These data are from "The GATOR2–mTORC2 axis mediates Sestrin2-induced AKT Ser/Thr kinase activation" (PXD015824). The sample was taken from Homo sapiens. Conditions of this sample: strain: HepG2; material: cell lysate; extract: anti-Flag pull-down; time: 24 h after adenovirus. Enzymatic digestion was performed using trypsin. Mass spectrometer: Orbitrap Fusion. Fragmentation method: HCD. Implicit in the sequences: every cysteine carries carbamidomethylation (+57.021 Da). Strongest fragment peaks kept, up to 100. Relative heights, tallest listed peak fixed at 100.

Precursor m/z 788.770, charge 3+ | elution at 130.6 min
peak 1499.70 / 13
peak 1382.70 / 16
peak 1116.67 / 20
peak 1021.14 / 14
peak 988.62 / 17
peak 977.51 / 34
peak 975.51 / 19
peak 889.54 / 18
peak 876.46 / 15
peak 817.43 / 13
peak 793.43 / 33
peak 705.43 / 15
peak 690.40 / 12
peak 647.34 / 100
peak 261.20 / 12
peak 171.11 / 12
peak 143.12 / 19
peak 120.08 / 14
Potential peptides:
1. GPGPGLLLLAVQCLGTAVPSTGASK (0.90)
Backbone bonds with an ion: 7 of 24 | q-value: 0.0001 | Taxon: Homo sapiens | Neutral mass: 2363.288 Da | Order taken from the database: G1-L8, L9-A10, C13-L14, G15-T16, A17-V18, P19-K25
Peaks accounted for: 647.34 y7, 817.43 y9, 975.51 y11, 705.43 b8, 889.54 b10, 988.62 b11, 1116.67 b12, 143.12 internal GL-CO, 171.11 internal GL